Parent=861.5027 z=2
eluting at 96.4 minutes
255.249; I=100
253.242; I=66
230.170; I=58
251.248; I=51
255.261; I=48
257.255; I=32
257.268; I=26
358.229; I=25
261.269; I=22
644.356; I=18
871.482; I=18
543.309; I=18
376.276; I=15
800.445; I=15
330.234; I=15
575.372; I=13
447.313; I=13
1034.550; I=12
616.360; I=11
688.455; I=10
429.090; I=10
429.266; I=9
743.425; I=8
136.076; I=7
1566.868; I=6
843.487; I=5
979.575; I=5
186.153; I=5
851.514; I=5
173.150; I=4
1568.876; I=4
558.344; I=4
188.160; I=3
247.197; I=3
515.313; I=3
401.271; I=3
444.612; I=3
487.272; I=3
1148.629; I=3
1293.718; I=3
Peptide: [TMT6plex]-QANTVGAYIQAK[TMT6plex] (99%)
Mods: a TMT 6/10/11-plex tag on the N-terminus and a TMT 6/10/11-plex tag on K12
Formula: C71[13C]8H130N18[15N]2O22
Theoretical neutral mass: 1720.9878 Da
Precursor error: +1.8 ppm
Measured neutral mass: 1720.991 Da
Order not shown by the fragments: none
Fragment matches: Imm-Y 136.076 | tag ion 230.170 | a(1) 330.234 | b(1) 358.229 | y(1) 376.276 | a(2) 401.271 | b(2) 429.266 | y(2) 447.313 | a(3) 515.313 | b(3) 543.309 | y(3)-NH3 558.344 | y(3) 575.372 | a(4) 616.360 | b(4) 644.356 | y(4) 688.455 | b(5) 743.425 | b(6) 800.445 | a(7) 843.487 | y(5) 851.514 | b(7) 871.482 | y(7) 979.575 | b(8) 1034.550

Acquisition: The sample comes from Cyprinodon variegatus. The digesting enzyme was trypsin. Instrument: LTQ Orbitrap Elite.